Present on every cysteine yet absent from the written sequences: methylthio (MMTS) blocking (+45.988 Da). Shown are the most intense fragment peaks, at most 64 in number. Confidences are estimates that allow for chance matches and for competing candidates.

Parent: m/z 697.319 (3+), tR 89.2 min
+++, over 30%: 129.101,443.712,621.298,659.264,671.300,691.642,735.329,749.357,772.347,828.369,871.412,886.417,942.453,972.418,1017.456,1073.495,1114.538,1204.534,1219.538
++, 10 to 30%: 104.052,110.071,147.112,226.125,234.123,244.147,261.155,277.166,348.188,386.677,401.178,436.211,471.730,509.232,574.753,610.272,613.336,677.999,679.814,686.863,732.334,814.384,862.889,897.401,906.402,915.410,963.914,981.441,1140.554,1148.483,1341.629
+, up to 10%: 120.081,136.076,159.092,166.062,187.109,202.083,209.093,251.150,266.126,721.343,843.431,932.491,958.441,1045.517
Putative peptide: REDEELVAMMHQWSSNK (99%)
Peak assignments: 147.11 (y1+), 261.16 (y2+), 348.19 (y3+), 621.30 (y5+), 749.36 (y6+), 886.42 (y7+), 443.71 (y7++), 1017.46 (y8+), 509.23 (y8++), 574.75 (y9++), 1219.54 (y10+), 610.27 (y10++), 401.18 (b3+), 659.26 (b5+), 772.35 (b6+), 386.68 (b6++), 871.41 (b7+), 436.21 (b7++), 942.45 (b8+), 471.73 (b8++), 1073.50 (b9+), 1204.53 (b10+), 671.30 (b11++), 735.33 (b12++), 828.37 (b13++), 972.42 (b16++), 129.10 (y1-H2O+), 732.33 (y6-NH3+), 906.40 (b15-H2O++), 963.91 (b16-NH3++), 691.64 (parent-NH3+++), 202.08 (int SN), 266.13 (int HQ), 104.05 (Imm-M), 110.07 (Imm-H), 159.09 (Imm-W)

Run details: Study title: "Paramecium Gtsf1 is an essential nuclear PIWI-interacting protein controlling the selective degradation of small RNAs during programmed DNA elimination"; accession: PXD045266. The biological source of the sample is Paramecium triaurelia. The sample: strain: 51; material: whole cells; time: about 1.5 h before onset of autogamy; extract: anti-FLAG immunoprecipitation. Proteins were proteolysed with trypsin. MS instrument: LTQ Orbitrap Elite.